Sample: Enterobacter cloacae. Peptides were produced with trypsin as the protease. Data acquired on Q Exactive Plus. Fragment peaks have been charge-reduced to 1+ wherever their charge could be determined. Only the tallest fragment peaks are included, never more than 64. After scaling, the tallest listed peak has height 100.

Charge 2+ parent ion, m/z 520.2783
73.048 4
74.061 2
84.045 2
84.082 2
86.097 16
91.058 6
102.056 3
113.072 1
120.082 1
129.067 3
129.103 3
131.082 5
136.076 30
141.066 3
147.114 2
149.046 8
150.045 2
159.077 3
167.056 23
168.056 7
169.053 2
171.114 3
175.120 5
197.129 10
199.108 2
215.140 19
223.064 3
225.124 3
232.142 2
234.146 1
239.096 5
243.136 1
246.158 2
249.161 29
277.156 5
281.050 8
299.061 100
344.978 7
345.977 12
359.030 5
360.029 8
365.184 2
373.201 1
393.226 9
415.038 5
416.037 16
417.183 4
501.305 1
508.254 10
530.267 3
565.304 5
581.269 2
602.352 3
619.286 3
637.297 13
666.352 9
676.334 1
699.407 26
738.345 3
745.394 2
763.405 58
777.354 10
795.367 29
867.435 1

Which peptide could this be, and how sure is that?
1. YLPTAM[Oxidation]LSK (very high)

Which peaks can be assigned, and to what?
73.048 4 unknown
74.061 2 imm. T
84.045 2 unknown
84.082 2 imm. K-NH3
86.097 16 imm. L/I
91.058 6 unknown
102.056 3 unknown
113.072 1 unknown
120.082 1 unknown
129.067 3 unknown
129.103 3 y1-H2O
131.082 5 unknown
136.076 30 imm. Y
141.066 3 unknown
147.114 2 y1
149.046 8 unknown
150.045 2 unknown
159.077 3 unknown
167.056 23 unknown
168.056 7 unknown
169.053 2 unknown
171.114 3 unknown
175.120 5 unknown
197.129 10 unknown
199.108 2 unknown
215.140 19 unknown
223.064 3 unknown
225.124 3 unknown
232.142 2 unknown
234.146 1 y2
239.096 5 unknown
243.136 1 unknown
246.158 2 unknown
249.161 29 a2
277.156 5 b2
281.050 8 unknown
299.061 100 unknown
344.978 7 unknown
345.977 12 unknown
359.030 5 unknown
360.029 8 unknown
365.184 2 unknown
373.201 1 y7-H2O^2
393.226 9 unknown
415.038 5 unknown
416.037 16 unknown
417.183 4 int PTAM[Oxidation]
501.305 1 y5-CH4SO
508.254 10 unknown
530.267 3 int PTAM[Oxidation]L
565.304 5 y5
581.269 2 unknown
602.352 3 y6-CH4SO
619.286 3 unknown
637.297 13 unknown
666.352 9 y6
676.334 1 unknown
699.407 26 y7-CH4SO
738.345 3 unknown
745.394 2 y7-H2O
763.405 58 y7
777.354 10 unknown
795.367 29 unknown
867.435 1 unknown